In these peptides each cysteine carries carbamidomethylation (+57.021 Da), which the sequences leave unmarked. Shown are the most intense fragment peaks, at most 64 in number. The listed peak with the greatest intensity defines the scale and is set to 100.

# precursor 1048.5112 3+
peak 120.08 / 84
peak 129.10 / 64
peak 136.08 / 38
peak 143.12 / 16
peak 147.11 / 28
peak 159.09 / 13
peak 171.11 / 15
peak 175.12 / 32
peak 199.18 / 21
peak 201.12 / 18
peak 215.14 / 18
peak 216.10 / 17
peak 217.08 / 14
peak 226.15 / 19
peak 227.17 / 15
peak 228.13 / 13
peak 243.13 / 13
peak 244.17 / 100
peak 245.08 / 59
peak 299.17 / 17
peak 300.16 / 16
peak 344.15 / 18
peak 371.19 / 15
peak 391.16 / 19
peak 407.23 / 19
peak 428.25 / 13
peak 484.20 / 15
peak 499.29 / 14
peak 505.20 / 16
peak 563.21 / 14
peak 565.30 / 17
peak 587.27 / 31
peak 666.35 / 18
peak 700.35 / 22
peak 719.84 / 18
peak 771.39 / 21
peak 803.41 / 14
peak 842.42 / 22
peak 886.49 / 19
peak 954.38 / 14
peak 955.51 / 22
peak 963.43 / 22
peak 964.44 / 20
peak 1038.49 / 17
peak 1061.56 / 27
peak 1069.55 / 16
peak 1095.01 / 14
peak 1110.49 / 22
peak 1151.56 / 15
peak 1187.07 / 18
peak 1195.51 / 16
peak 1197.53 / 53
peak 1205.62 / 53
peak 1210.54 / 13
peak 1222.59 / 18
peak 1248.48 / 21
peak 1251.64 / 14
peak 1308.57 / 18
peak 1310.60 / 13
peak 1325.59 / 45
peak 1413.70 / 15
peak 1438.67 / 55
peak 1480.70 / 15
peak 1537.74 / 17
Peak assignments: y1 +K 147.11; y2 +P 244.17; y3 +Y 407.23; y5 +SA 565.30; y6 +T 666.35; y7 +H 803.41; y8 +C 963.43; y9 +F 1110.49; y10 +S 1197.53; y11 +Q 1325.59; y12 +L 1438.67; y12²⁺ 719.84; y13 +V 1537.74; y17²⁺ 964.44; y19²⁺ +NF 1095.01; y20²⁺ +L 1151.56; y21²⁺ +A 1187.07; y22²⁺ +A 1222.59; b2 +DE 245.08; b3 +V 344.15; b5 +KD 587.27; b6 +L 700.35; b7 +A 771.39; b8 +A 842.42; b9 +L 955.51; b10 +N 1069.55; y1-H2O 129.10; y2-H2O 226.15; y11-NH3 1308.57; a2 217.08; int. QS 216.10; int. LN 228.13; int. ALN 299.17; int. DLA 300.16; int. DLAA 371.19; int. FGAD 391.16; int. KDLA 428.25; imm(F) 120.08; imm(Y) 136.08
Proposed peptide: DEVKDLAALNFGADFVLQSFCHTSAYPK
P(correct): 99%
Monoisotopic mass: 3142.5070 Da; Error: +1.5 ppm; Explained intensity: 70%; Cleavages seen: 21 of 27; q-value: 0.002; Observed mass: 3142.512 Da; Stretches of unproven order: D1-E2, K4-D5, G12-F15, S24-A25

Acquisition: Sample conditions: organism: microbial mat metagenome (Epsilon- and Gammaproteobacteria); material: filamentous microbial biofilm; setting: shallow-water marine gas vent, about 3 m depth; extract: total protein, Laemmli buffer and urea, in-gel trypsin digest; method: label-free nanoLC-MS/MS, C18, Q Exactive HF, data-dependent acquisition. Enzyme used for proteolysis: trypsin.